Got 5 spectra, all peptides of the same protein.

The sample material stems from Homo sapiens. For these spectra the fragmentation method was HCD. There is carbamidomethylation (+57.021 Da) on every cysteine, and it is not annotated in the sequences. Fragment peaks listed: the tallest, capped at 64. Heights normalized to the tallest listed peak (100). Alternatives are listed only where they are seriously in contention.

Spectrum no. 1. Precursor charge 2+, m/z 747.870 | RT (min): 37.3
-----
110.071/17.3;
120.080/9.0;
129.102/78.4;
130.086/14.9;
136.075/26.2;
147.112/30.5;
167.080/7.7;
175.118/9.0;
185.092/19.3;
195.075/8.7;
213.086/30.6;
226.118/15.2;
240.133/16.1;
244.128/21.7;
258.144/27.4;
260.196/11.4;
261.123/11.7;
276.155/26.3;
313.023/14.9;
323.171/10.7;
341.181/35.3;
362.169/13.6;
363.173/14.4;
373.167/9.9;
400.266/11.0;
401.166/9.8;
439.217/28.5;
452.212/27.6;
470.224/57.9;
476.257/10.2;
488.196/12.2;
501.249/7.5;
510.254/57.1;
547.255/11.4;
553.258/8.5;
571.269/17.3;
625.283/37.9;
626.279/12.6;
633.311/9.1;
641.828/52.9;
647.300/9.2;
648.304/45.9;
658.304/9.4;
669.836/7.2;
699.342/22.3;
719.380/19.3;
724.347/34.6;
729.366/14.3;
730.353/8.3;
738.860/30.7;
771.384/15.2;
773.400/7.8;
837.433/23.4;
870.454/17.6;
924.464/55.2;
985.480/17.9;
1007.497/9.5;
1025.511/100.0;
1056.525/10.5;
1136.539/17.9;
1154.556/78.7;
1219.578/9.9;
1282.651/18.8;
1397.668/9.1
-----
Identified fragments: {"129.102": "y1-18", "130.086": "y1-17", "136.075": "Y immonium", "147.112": "y1", "185.092": "a2", "195.075": "b2-18", "213.086": "b2", "244.128": "internal DK", "258.144": "y2-18", "276.155": "y2", "323.171": "b3-18", "341.181": "b3", "439.217": "y3", "452.212": "b4-18", "470.224": "b4", "510.254": "y4", "553.258": "b5-18", "571.269": "b5", "625.283": "y5", "633.311": "y11-17^2", "641.828": "y11^2", "658.304": "b6", "699.342": "y12^2", "724.347": "y6", "738.860": "parent-18^2", "771.384": "b7", "837.433": "y7", "870.454": "b8", "924.464": "y8", "985.480": "b9", "1007.497": "y9-18", "1025.511": "y9", "1056.525": "b10", "1136.539": "y10-18", "1154.556": "y10", "1219.578": "b11", "1282.651": "y11", "1397.668": "y12"}
Interpretation: PDKETSLVDAYEK
Estimated confidence: 0.99

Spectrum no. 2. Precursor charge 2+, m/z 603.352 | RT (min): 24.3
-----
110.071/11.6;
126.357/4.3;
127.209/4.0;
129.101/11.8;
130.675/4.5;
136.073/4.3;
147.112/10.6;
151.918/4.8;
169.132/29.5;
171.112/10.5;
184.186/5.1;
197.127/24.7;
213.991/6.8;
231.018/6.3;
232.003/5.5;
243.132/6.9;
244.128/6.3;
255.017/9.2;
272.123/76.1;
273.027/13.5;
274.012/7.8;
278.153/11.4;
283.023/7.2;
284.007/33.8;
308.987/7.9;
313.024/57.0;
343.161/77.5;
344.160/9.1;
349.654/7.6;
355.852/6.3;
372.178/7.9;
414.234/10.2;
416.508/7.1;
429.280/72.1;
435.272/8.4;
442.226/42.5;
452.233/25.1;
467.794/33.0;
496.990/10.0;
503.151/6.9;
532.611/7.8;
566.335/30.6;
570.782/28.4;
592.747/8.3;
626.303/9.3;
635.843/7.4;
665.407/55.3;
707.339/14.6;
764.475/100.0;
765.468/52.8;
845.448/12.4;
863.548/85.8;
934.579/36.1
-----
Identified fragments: {"110.071": "H immonium", "129.101": "y1-18", "147.112": "y1", "171.112": "internal VA", "244.128": "a3", "272.123": "b3", "343.161": "b4", "414.234": "a5", "429.280": "y4", "435.272": "internal VVVH", "442.226": "b5", "467.794": "y9^2", "566.335": "y5", "665.407": "y6", "764.475": "y7", "863.548": "y8", "934.579": "y9"}
Interpretation: GDVAVVVHPGKK
Estimated confidence: 0.99

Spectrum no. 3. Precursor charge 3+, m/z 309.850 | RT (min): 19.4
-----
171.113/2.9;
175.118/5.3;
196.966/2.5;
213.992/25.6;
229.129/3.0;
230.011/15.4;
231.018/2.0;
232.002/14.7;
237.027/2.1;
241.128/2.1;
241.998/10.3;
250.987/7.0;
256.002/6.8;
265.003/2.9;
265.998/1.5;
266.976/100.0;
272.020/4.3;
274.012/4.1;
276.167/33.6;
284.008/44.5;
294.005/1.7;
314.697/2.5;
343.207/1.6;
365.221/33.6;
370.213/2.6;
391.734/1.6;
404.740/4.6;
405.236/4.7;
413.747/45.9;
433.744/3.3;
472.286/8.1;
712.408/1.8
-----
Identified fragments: {"171.113": "a2", "175.118": "y1", "276.167": "y2", "314.697": "y5^2", "365.221": "y6^2", "404.740": "y7-18^2", "405.236": "y7-17^2", "413.747": "y7^2", "472.286": "y4", "712.408": "y6-17"}
Interpretation: TPTRPVTR
Estimated confidence: 0.99

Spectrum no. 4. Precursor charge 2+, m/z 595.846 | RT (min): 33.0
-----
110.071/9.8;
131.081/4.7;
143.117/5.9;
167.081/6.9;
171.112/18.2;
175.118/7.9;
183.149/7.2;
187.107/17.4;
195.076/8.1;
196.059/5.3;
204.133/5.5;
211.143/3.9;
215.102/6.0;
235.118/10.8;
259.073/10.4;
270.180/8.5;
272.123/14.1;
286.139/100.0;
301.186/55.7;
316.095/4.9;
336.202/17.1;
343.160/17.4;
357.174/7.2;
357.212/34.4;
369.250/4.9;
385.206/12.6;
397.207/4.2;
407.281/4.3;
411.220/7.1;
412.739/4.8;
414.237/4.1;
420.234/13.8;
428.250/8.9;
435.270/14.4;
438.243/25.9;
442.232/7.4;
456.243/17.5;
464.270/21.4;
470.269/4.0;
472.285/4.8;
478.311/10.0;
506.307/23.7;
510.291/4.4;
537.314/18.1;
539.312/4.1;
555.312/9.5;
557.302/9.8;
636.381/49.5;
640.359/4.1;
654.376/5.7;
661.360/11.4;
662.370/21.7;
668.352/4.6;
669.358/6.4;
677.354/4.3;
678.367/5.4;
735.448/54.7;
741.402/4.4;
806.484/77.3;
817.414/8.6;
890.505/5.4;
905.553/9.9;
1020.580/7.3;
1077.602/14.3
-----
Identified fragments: {"110.071": "H immonium", "143.117": "a2", "171.112": "b2", "187.107": "y2-17", "204.133": "y2", "215.102": "internal DV", "235.118": "internal HP", "270.180": "internal VAV", "272.123": "internal GDV", "286.139": "b3", "301.186": "y3", "336.202": "internal VVH", "343.160": "internal GDVA", "357.212": "a4", "369.250": "internal VAVV", "385.206": "b4", "420.234": "y4-18", "428.250": "a5", "435.270": "internal VVVH", "438.243": "y4", "456.243": "b5", "537.314": "y5", "555.312": "b6", "636.381": "y6", "654.376": "b7", "735.448": "y7", "806.484": "y8", "890.505": "b9", "905.553": "y9", "1020.580": "y10", "1077.602": "y11"}
Interpretation: LGDVAVVVHPGK
Estimated confidence: 0.99

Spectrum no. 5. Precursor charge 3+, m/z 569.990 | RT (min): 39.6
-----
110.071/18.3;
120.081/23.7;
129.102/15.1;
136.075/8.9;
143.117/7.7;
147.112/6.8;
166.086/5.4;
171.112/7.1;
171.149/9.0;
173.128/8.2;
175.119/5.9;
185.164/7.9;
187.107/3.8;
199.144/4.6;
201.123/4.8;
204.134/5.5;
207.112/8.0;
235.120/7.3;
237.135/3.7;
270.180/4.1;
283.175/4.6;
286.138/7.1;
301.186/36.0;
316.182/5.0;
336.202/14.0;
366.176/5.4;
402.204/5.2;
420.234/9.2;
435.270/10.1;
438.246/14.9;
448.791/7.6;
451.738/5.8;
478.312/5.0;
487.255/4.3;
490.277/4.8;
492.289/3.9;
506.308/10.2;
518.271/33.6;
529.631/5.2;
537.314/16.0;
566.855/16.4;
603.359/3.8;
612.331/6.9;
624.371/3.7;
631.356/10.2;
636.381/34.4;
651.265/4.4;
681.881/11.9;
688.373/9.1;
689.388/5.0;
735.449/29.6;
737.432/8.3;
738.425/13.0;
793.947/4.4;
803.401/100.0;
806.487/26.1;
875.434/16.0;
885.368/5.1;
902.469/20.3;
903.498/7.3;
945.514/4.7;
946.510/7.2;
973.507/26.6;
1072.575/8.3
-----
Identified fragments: {"110.071": "H immonium", "129.102": "y1-18", "136.075": "Y immonium", "143.117": "internal LG-28", "147.112": "y1", "171.112": "internal LG", "171.149": "internal VV-28", "187.107": "y2-17", "199.144": "internal VV", "204.134": "y2", "235.120": "internal HP", "237.135": "internal VH", "270.180": "internal VAV", "283.175": "y3-18", "286.138": "internal LGD", "301.186": "y3", "316.182": "b5^2", "336.202": "internal VVH", "402.204": "b7^2", "420.234": "y4-18", "435.270": "internal VVVH", "438.246": "y4", "451.738": "b8^2", "487.255": "b9^2", "490.277": "a4", "518.271": "b4", "537.314": "y5", "603.359": "a5", "631.356": "b5", "636.381": "y6", "688.373": "b6", "735.449": "y7", "803.401": "b7", "806.487": "y8", "902.469": "b8", "945.514": "a9", "973.507": "b9", "1072.575": "b10"}
Interpretation: RTPYLGDVAVVVHPGK
Estimated confidence: 0.99

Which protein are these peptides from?
Dihydropyrimidinase-related protein 5 (DPYSL5, Q9BPU6).

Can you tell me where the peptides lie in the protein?
PDKETSLVDAYEK (103-115), RTPYLGDVAVVVHPGK (489-504), LGDVAVVVHPGK (493-504), GDVAVVVHPGKK (494-505), TPTRPVTR (514-521).

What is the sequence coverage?
Coverage: 38 of 564 residues, 7%.